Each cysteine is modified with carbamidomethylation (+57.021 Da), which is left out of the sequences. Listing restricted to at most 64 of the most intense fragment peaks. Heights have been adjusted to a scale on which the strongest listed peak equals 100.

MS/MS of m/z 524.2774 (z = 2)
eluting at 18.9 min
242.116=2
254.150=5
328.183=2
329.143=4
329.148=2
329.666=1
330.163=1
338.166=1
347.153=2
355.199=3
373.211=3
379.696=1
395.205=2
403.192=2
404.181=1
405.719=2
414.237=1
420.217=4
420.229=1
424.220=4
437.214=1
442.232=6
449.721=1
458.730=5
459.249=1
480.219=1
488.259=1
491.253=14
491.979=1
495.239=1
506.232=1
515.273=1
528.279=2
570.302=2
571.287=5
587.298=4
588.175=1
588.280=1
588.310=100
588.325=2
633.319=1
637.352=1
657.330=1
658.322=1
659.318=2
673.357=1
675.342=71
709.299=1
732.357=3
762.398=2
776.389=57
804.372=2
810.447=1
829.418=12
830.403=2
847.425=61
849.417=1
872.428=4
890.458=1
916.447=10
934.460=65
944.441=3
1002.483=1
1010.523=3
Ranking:
1. ISATSPASGTR | high
PTMs: none; Monoisotopic mass: 1046.5356 Da; Error: +4.4 ppm; Intensity explained: 86%; Bonds covered: 7 of 10; Measured neutral mass: 1046.540 Da; Stretches of unproven order: S8-R11
Annotation:
588.310  y6
675.342  y7
934.460  y10
847.425  y9
776.389  y8
491.253  y5
829.418  y9-H2O
916.447  y10-H2O
442.232  b5-H2O
571.287  y6-NH3
458.730  y10-H2O++
254.150  b3-H2O
420.217  y4
424.220  y9++
355.199  b4-H2O
373.211  b4
830.403  y9-NH3
570.302  y6-H2O
403.192  y4-NH3
379.696  y8-H2O++
657.330  y7-H2O
658.322  y7-NH3
515.273  precursor-H2O++
329.666  y7-NH3++

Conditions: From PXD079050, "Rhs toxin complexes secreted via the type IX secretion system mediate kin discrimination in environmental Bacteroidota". organism=Chryseobacterium nematophagum. Conditions of this sample: material: culture supernatant (secreted proteins); genotype: wild type; time: overnight culture; extract: TCA precipitation. Proteins were digested with trypsin. The measurements were made on timsTOF HT.